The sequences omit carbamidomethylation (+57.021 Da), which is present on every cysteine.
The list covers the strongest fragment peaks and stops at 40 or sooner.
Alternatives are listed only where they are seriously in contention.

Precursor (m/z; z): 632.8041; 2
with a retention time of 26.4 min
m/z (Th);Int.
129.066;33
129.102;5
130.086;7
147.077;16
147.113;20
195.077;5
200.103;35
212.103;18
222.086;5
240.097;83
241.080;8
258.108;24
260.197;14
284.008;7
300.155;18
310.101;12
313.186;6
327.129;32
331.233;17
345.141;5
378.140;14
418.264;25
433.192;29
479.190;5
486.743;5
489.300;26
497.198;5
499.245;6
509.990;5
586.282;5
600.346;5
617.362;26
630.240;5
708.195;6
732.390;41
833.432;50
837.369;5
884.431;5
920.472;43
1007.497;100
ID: EQSSTDQASAIK
ID confidence: 99%
PTMs: none | Molecular formula: C50H85N15O23 | Precursor mass error: -0.5 ppm | Backbone bonds with an ion: 10 of 11 | Precursor neutral mass: 1263.594 Da | Order not fixed by the main ion series: E1-Q2
Peak identities: y1-18 = 129.102, y1-17 = 130.086, y1 = 147.113, int QA = 200.103, b2-18 = 240.097, b2-17 = 241.080, b2 = 258.108, y2 = 260.197, b3-18 = 327.129, y3 = 331.233, b3 = 345.141, y4 = 418.264, y5 = 489.300, y6-17 = 600.346, y6 = 617.362, b6-18 = 630.240, y7 = 732.390, y8 = 833.432, y9 = 920.472, y10 = 1007.497

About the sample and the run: This sample is of Homo sapiens origin. Fragmentation = HCD.